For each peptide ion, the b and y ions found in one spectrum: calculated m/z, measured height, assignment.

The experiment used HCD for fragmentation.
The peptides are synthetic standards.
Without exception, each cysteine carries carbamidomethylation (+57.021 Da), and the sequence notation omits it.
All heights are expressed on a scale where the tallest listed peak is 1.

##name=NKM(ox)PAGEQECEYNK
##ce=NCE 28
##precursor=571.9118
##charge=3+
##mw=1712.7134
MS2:
* 147.113  0.150 <y1>
* 195.594  0.020 <b3²⁺>
* 243.145  0.400 <b2>
* 244.120  0.100 <b4²⁺>
* 261.156  0.310 <y2>
* 279.639  0.120 <b5²⁺>
* 308.150  0.040 <b6²⁺>
* 357.150  0.160 <y5²⁺>
* 372.671  0.250 <b7²⁺>
* 390.181  0.560 <b3>
* 421.671  0.040 <y6²⁺>
* 424.219  0.280 <y3>
* 436.700  0.190 <b8²⁺>
* 485.700  0.190 <y7²⁺>
* 487.233  0.110 <b4>
* 501.221  0.160 <b9²⁺>
* 550.222  0.020 <y8²⁺>
* 553.262  0.370 <y4>
* 558.270  0.300 <b5>
* 578.732  0.030 <y9²⁺>
* 581.237  0.060 <b10²⁺>
* 614.251  0.030 <y10²⁺>
* 615.292  0.180 <b6>
* 645.758  0.070 <b11²⁺>
* 662.777  0.390 <y11²⁺>
* 713.292  1.000 <y5>
* 727.290  0.140 <b12²⁺>
* 736.295  0.160 <y12²⁺>
* 744.334  0.350 <b7>
* 784.311  0.020 <b13²⁺>
* 800.343  0.080 <y13²⁺>
* 842.335  0.880 <y6>
* 872.393  0.100 <b8>
* 970.393  0.350 <y7>
* 1001.436  0.060 <b9>
* 1099.436  0.040 <y8>
* 1156.458  0.230 <y9>
* 1227.495  0.020 <y10>
* 1290.509  0.020 <b11>
* 1324.547  0.020 <y11>

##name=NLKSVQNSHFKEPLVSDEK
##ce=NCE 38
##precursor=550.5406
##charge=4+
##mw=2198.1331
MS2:
* 147.113  0.390 <y1>
* 228.134  0.040 <b2>
* 276.155  0.790 <y2>
* 356.229  0.210 <b3>
* 391.182  0.260 <y3>
* 394.213  0.080 <y7²⁺>
* 443.261  0.150 <b4>
* 478.214  1.000 <y4>
* 503.932  0.130 <b13³⁺>
* 504.765  0.060 <b9²⁺>
* 542.330  0.070 <b5>
* 577.283  0.950 <y5>
* 642.346  0.070 <b11²⁺>
* 664.846  0.060 <y11²⁺>
* 690.367  0.280 <y6>
* 706.868  0.090 <b12²⁺>
* 708.362  0.050 <y12²⁺>
* 755.394  0.060 <b13²⁺>
* 765.383  0.060 <y13²⁺>
* 787.420  0.420 <y7>
* 829.413  0.050 <y14²⁺>
* 916.462  0.100 <y8>
* 1044.557  0.110 <y9>
* 1155.591  0.050 <b10>
* 1191.626  0.060 <y10>

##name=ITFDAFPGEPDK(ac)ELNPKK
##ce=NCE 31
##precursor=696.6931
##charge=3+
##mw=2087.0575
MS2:
* 147.113  0.040 <y1>
* 215.139  0.200 <b2>
* 275.208  0.020 <y2>
* 372.261  0.160 <y3>
* 477.234  0.020 <b4>
* 486.303  0.070 <y4>
* 548.271  0.020 <b5>
* 555.811  0.220 <y9²⁺>
* 599.388  0.060 <y5>
* 648.843  0.030 <y11²⁺>
* 695.340  0.020 <b6>
* 697.370  1.000 <y12²⁺>
* 728.430  0.050 <y6>
* 770.904  0.170 <y13²⁺>
* 806.422  0.030 <y14²⁺>
* 863.936  0.040 <y15²⁺>
* 898.536  0.100 <y7>
* 937.470  0.040 <y16²⁺>
* 987.994  0.020 <y17²⁺>
* 1013.563  0.040 <y8>
* 1110.615  0.460 <y9>
* 1239.658  0.020 <y10>
* 1296.679  0.100 <y11>
* 1393.732  0.390 <y12>

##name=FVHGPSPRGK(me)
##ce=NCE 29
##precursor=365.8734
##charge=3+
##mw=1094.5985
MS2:
* 236.156  0.054 <y4²⁺>
* 247.144  0.054 <b2>
* 279.672  0.022 <y5²⁺>
* 328.198  0.174 <y6²⁺>
* 356.709  0.696 <y7²⁺>
* 374.251  0.022 <y3>
* 384.203  0.120 <b3>
* 425.238  1.000 <y8²⁺>
* 441.224  0.043 <b4>
* 471.304  0.391 <y4>
* 474.772  0.109 <y9²⁺>
* 558.336  0.294 <y5>
* 655.389  0.522 <y6>
* 712.410  0.848 <y7>

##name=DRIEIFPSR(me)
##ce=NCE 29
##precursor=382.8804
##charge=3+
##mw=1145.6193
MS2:
* 187.113  0.160 <y3²⁺>
* 189.135  0.180 <y1>
* 260.648  0.030 <y4²⁺>
* 272.135  0.040 <b2>
* 276.167  0.110 <y2>
* 373.219  1.000 <y3>
* 385.219  0.050 <b3>
* 514.262  0.860 <b4>
* 520.288  0.110 <y4>
* 627.346  0.580 <b5>
* 633.372  0.020 <y5>
* 774.414  0.030 <b6>

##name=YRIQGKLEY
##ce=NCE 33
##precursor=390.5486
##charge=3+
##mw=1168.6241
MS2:
* 182.081  0.549 <y1>
* 281.161  0.028 <b4²⁺>
* 311.124  0.028 <y2>
* 320.172  1.000 <b2>
* 430.261  0.141 <b7²⁺>
* 433.256  0.225 <b3>
* 494.782  0.085 <b8²⁺>
* 503.788  0.085 <y8²⁺>
* 552.303  0.028 <y4>
* 561.314  0.127 <b4>
* 609.324  0.141 <y5>
* 618.336  0.324 <b5>
* 746.431  0.197 <b6>

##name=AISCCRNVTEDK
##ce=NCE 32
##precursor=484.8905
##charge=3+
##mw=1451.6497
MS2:
* 147.113  0.130 <y1>
* 185.128  0.100 <b2>
* 262.140  0.210 <y2>
* 391.182  0.040 <y3>
* 492.230  0.080 <y4>
* 511.240  0.040 <y8²⁺>
* 591.255  0.070 <y9²⁺>
* 634.772  1.000 <y10²⁺>
* 691.314  0.050 <y11²⁺>
* 705.341  0.010 <y6>
* 1021.473  0.020 <y8>

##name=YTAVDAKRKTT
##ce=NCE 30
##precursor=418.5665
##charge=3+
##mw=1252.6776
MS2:
* 120.066  0.483 <y1>
* 221.113  0.034 <y2>
* 265.118  0.121 <b2>
* 352.724  0.310 <y6²⁺>
* 410.238  0.293 <y7²⁺>
* 453.246  0.034 <b8²⁺>
* 459.772  0.362 <y8²⁺>
* 495.291  1.000 <y9²⁺>
* 505.309  0.069 <y4>
* 517.293  0.017 <b9²⁺>
* 545.814  0.828 <y10²⁺>
* 633.404  0.052 <y5>
* 704.441  0.086 <y6>
* 819.468  0.241 <y7>
* 918.537  0.052 <y8>

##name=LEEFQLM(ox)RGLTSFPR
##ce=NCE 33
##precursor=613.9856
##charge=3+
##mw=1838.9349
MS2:
* 175.119  0.077 <y1>
* 243.134  0.692 <b2>
* 272.172  0.096 <y2>
* 372.177  0.154 <b3>
* 419.240  0.058 <y3>
* 467.267  0.115 <y8²⁺>
* 506.272  0.115 <y4>
* 540.785  0.135 <y9²⁺>
* 597.327  0.269 <y10²⁺>
* 607.320  0.212 <y5>
* 661.356  0.346 <y11²⁺>
* 720.404  0.038 <y6>
* 734.890  0.461 <y12²⁺>
* 777.425  0.135 <y7>
* 799.411  1.000 <y13²⁺>
* 863.933  0.500 <y14²⁺>

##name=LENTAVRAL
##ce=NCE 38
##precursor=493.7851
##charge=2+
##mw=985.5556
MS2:
* 132.102  0.030 <y1>
* 203.139  0.020 <y2>
* 243.134  0.290 <b2>
* 357.177  0.030 <b3>
* 359.240  0.180 <y3>
* 458.309  0.330 <y4>
* 529.346  0.430 <y5>
* 630.393  0.330 <y6>
* 744.436  1.000 <y7>
* 855.468  0.090 <b8>
* 873.479  0.320 <y8>

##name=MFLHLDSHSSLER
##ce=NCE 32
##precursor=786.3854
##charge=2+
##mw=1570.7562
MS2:
* 175.119  0.220 <y1>
* 279.116  0.340 <b2>
* 304.162  0.040 <y2>
* 392.200  0.050 <b3>
* 417.246  0.030 <y3>
* 504.278  0.080 <y4>
* 522.259  0.100 <y9²⁺>
* 529.259  0.270 <b4>
* 590.789  1.000 <y10²⁺>
* 642.343  0.110 <b5>
* 647.331  0.360 <y11²⁺>
* 699.330  0.020 <b12²⁺>
* 720.865  0.140 <y12²⁺>
* 728.369  0.160 <y6>
* 757.370  0.110 <b6>
* 815.401  0.600 <y7>
* 844.402  0.020 <b7>
* 930.428  0.950 <y8>
* 981.461  0.020 <b8>
* 1043.512  1.000 <y9>
* 1180.571  0.450 <y10>
* 1293.655  0.140 <y11>
* 1397.652  0.020 <b12>